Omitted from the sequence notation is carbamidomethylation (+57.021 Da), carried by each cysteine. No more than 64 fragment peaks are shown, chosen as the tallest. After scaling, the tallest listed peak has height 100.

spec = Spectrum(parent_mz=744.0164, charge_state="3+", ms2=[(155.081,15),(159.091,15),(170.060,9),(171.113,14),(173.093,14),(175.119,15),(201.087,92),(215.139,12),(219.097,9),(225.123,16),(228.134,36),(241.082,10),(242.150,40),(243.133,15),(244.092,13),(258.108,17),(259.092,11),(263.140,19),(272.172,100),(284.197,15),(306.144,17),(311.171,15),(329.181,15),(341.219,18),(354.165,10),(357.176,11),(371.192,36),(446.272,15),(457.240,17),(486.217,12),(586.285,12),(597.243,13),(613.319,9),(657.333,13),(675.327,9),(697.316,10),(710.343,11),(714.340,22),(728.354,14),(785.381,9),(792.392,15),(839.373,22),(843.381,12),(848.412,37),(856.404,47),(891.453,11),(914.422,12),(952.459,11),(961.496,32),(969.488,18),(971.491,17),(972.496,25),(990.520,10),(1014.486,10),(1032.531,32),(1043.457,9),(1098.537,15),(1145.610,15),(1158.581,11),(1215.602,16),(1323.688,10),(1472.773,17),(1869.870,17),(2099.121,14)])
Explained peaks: 219.097 -> y(2); 675.327 -> y(7); 242.150 -> b(2); 371.192 -> b(3); 613.319 -> b(5); 856.404 -> b(7); 969.488 -> b(8); 1098.537 -> b(9); 1869.870 -> b(16); 201.087 -> y(2)-H2O; 785.381 -> y(8)-H2O; 914.422 -> y(9)-H2O; 225.123 -> b(2)-NH3; 354.165 -> b(3)-NH3; 839.373 -> b(7)-NH3; 952.459 -> b(8)-NH3; 258.108 -> ADA internal; 357.176 -> LEN internal; 457.240 -> AEQK internal; 486.217 -> ELEN internal
Hits:
#1 LQELENELEEAEQKADAAEA, strong
Formula: C92H148N24O40
Matched intensity: 36%
Bond coverage: 9 of 19
Protein: Tropomyosin (NEMVEDRAFT_v1g237239, Q6S5G5)
Protein's organism: Nematostella vectensis
Precursor neutral mass: 2229.027 Da
Peptide ends: one end was not made by the enzyme
Order not shown by the fragments: L1-Q2, L4-E5, N6-E7, E10-Q13, K14-D16, E19-A20

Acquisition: The specimen is from Nematostella vectensis. The protease here was trypsin. The instrument was Q Exactive. The peak lists were processed by MaxQuant, which moves fragments of known charge to their 1+ m/z.